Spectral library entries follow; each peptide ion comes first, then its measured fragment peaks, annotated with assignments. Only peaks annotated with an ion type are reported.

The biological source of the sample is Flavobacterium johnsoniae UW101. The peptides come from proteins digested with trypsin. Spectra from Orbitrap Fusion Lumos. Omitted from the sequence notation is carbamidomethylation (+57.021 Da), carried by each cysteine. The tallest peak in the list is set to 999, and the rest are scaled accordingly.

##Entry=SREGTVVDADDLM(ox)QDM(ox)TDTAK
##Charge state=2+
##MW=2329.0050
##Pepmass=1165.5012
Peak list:
217.081/44 = internal TD,
218.149/193 = y2,
227.112/100 = b2-NH3,
244.139/58 = b2,
319.196/411 = y3,
373.180/66 = b3,
391.126/64 = internal M(ox)QD,
434.222/228 = y4,
517.259/40 = y5-H2O,
531.250/62 = b5,
535.269/170 = y5,
602.323/110 = a6,
618.305/251 = y6-CH4SO,
630.317/209 = b6,
682.303/120 = y6,
701.390/186 = a7,
729.384/313 = b7,
733.331/92 = y7-CH4SO,
797.330/46 = y7,
844.410/999 = b8,
915.446/141 = b9,
925.387/45 = y8,
1008.423/63 = y9-CH4SO,
1030.473/510 = b10,
1117.502/60 = a11,
1121.504/92 = y10-CH4SO,
1127.487/70 = b11-H2O,
1133.502/440 = parent-CH4SO(2+),
1145.498/951 = b11,
1230.586/78 = a12,
1236.530/59 = y11-CH4SO,
1258.582/329 = b12,
1341.615/195 = b13-CH4SO,
1405.610/117 = b13,
1422.595/103 = y13-CH4SO,
1469.672/115 = b14-CH4SO,
1533.666/53 = b14,
1584.699/275 = b15-CH4SO,
1648.696/90 = b15,
1947.805/44 = b18-CH4SO
END
Conf.: 99%

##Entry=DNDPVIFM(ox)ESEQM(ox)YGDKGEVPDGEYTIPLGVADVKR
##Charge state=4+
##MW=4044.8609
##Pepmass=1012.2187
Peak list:
169.133/74 = internal PV-CO,
175.118/64 = y1,
183.148/53 = internal IP-CO,
197.128/77 = internal PV,
211.143/29 = internal IP,
213.086/45 = internal DP,
230.076/46 = b2,
268.164/23 = internal PLG,
270.107/32 = internal PDG,
310.211/36 = internal PVI,
312.154/40 = internal DPV,
328.076/24 = b3-NH3,
345.103/88 = b3,
399.149/131 = internal PDGE,
402.280/85 = y3,
424.150/28 = internal FM(ox)E,
425.129/60 = b4-NH3,
442.155/61 = b4,
477.788/67 = y9(2+),
513.229/23 = a5,
524.197/27 = b5-NH3,
541.223/65 = b5,
553.296/23 = internal PLGVAD,
562.211/25 = internal PDGEY,
588.343/41 = y5,
654.307/53 = b6,
663.259/26 = internal PDGEYT,
687.412/24 = y6,
744.432/183 = y7,
801.376/18 = b7,
857.516/87 = y8,
936.560/24 = y9-H2O,
937.545/43 = y9-NH3,
954.568/999 = y9,
1067.652/71 = y10,
1168.699/79 = y11,
1331.759/35 = y12,
1517.820/21 = y14,
1518.829/30 = y14 M+1,
1729.897/45 = y16,
1730.905/53 = y16 M+1
END
Conf.: 99%

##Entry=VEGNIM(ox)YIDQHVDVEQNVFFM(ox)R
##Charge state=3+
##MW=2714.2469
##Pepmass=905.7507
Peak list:
175.118/165 = y1,
201.122/695 = a2,
229.117/575 = b2,
258.155/93 = y2-CH4SO,
285.154/144 = internal GNI,
286.139/130 = b3,
301.113/174 = internal EGN,
381.150/212 = internal DQH,
383.156/136 = b4-NH3,
400.182/217 = b4,
405.224/110 = y3-CH4SO,
424.188/95 = internal IM(ox)Y,
469.221/132 = y3,
480.219/81 = internal DQHV,
552.291/298 = y4-CH4SO,
616.287/128 = y4,
651.358/134 = y5-CH4SO,
708.330/139 = b12(2+),
765.403/185 = y6-CH4SO,
829.401/100 = y6,
871.384/99 = b15-NH3(2+),
893.458/345 = y7-CH4SO,
957.456/136 = y7,
1022.499/340 = y8-CH4SO,
1086.498/218 = y8,
1121.567/458 = y9-CH4SO,
1185.569/129 = y9,
1236.593/999 = y10-CH4SO,
1300.595/188 = y10,
1335.661/603 = y11-CH4SO,
1399.661/201 = y11,
1472.715/307 = y12-CH4SO,
1715.802/185 = y14-CH4SO
END
Conf.: 99%

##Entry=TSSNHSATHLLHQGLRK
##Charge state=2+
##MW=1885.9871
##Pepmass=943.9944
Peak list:
225.097/123 = internal HS,
303.213/104 = y2,
426.170/110 = internal SSNH,
456.289/97 = y4-NH3,
473.316/262 = y4,
499.222/479 = a5,
527.217/324 = b5,
596.238/170 = b6-H2O,
601.373/344 = y5,
614.248/350 = b6,
667.276/231 = b7-H2O,
680.888/112 = y12(2+),
681.390/120 = y12(2+) M+1,
685.285/138 = b7,
721.406/125 = y6-NH3,
738.432/805 = y6,
749.418/419 = y13(2+),
768.320/167 = b8-H2O,
786.333/162 = b8,
834.492/120 = y7-NH3,
841.436/103 = y15-NH3(2+),
849.951/183 = y15(2+),
851.514/751 = y7,
870.942/194 = b16(2+),
871.437/348 = b16(2+) M+1,
905.377/105 = b9-H2O,
906.368/95 = b9-NH3,
923.390/248 = b9,
934.987/384 = parent-H2O(2+),
935.484/999 = parent-NH3(2+),
964.597/600 = y8,
1008.474/132 = a10,
1036.473/289 = b10,
1101.654/863 = y9,
1131.548/112 = b11-H2O,
1149.550/162 = b11,
1150.557/166 = b11 M+1,
1202.701/546 = y10,
1256.721/134 = y11-NH3,
1273.737/763 = y11,
1286.604/129 = b12,
1342.763/132 = y12-H2O,
1343.754/160 = y12-NH3,
1360.765/944 = y12
END
Conf.: 99%